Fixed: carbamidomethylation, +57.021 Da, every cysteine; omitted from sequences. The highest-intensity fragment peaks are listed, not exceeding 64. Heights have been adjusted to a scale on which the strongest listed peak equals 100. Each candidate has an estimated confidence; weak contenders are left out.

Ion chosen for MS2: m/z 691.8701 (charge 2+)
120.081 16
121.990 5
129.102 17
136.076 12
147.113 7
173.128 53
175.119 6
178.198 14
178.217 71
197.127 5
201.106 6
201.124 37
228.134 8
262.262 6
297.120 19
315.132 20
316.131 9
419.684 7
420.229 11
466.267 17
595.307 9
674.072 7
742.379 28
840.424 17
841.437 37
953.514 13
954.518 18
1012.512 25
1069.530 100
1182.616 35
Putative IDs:
- SLIGGNVFEYGVK - 99%
Elemental formula: C64H99N15O19
Calculated monoisotopic mass: 1381.7242 Da
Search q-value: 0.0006
Measured neutral mass: 1381.726 Da
Termini: one end was not made by the enzyme
Order taken from the database: S1-L2, G5-N6, Y10-V12
Identified fragments: imm F (120.08); y1-H2O+ (129.10); imm Y (136.08); y1+ (147.11); a2+ (173.13); b2+ (201.12); internal IGG (228.13); y4+ (466.27); y5+ (595.31); y6+ (742.38); y7+ (841.44); y9+ (1012.51); y10+ (1069.53); y11+ (1182.62)

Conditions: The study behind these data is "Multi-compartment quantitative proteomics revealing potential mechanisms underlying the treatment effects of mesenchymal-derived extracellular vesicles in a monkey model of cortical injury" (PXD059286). Sample source (organism): Macaca mulatta. Experimental condition: material: depleted plasma; health: cortical injury of primary motor cortex; time: 14 days after injury (before second infusion). The proteins were cleaved with trypsin. The instrument was Orbitrap Fusion Lumos, and the fragmentation method was HCD.